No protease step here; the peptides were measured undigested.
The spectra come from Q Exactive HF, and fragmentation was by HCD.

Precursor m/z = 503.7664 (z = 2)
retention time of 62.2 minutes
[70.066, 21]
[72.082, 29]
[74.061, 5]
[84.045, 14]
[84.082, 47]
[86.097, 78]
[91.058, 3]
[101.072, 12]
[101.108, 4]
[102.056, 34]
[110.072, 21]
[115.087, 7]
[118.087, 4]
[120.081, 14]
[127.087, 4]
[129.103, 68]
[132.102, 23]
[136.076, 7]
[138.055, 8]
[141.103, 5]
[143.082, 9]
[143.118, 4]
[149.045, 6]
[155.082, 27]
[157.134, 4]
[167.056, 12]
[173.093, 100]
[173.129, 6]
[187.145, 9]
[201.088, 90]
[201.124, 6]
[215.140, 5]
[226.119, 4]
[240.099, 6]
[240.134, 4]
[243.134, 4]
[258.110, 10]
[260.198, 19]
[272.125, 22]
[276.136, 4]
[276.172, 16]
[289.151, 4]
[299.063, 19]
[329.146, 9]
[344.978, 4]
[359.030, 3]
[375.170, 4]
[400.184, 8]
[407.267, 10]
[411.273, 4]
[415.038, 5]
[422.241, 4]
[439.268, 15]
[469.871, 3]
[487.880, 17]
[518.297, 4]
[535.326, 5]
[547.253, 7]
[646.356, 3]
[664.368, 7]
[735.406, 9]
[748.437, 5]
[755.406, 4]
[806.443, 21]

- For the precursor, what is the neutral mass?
  1005.518 Da [(m/z − 1.00728) × 2].

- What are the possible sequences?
  AEAAEQFKL
Match probability: 99%
Lower-ranked matches: -

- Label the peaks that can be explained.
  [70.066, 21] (?)
[72.082, 29] (?)
[74.061, 5] (?)
[84.045, 14] (imm E-H2O)
[84.082, 47] (imm K-NH3)
[86.097, 78] (imm L/I)
[91.058, 3] (?)
[101.072, 12] (imm Q)
[101.108, 4] (imm K)
[102.056, 34] (imm E)
[110.072, 21] (?)
[115.087, 7] (internal AA-CO)
[118.087, 4] (?)
[120.081, 14] (imm F)
[127.087, 4] (?)
[129.103, 68] (?)
[132.102, 23] (y1)
[136.076, 7] (?)
[138.055, 8] (?)
[141.103, 5] (?)
[143.082, 9] (internal AA)
[143.118, 4] (?)
[149.045, 6] (?)
[155.082, 27] (?)
[157.134, 4] (?)
[167.056, 12] (?)
[173.093, 100] (a2)
[173.129, 6] (?)
[187.145, 9] (?)
[201.088, 90] (b2)
[201.124, 6] (?)
[215.140, 5] (?)
[226.119, 4] (?)
[240.099, 6] (internal EQ-H2O)
[240.134, 4] (?)
[243.134, 4] (?)
[258.110, 10] (internal EQ)
[260.198, 19] (y2)
[272.125, 22] (b3)
[276.136, 4] (internal QF)
[276.172, 16] (internal FK)
[289.151, 4] (?)
[299.063, 19] (?)
[329.146, 9] (internal AEQ)
[344.978, 4] (?)
[359.030, 3] (?)
[375.170, 4] (?)
[400.184, 8] (internal AAEQ)
[407.267, 10] (y3)
[411.273, 4] (?)
[415.038, 5] (?)
[422.241, 4] (?)
[439.268, 15] (?)
[469.871, 3] (?)
[487.880, 17] (?)
[518.297, 4] (y4-NH3)
[535.326, 5] (y4)
[547.253, 7] (?)
[646.356, 3] (y5-H2O)
[664.368, 7] (y5)
[735.406, 9] (y6)
[748.437, 5] (?)
[755.406, 4] (?)
[806.443, 21] (y7)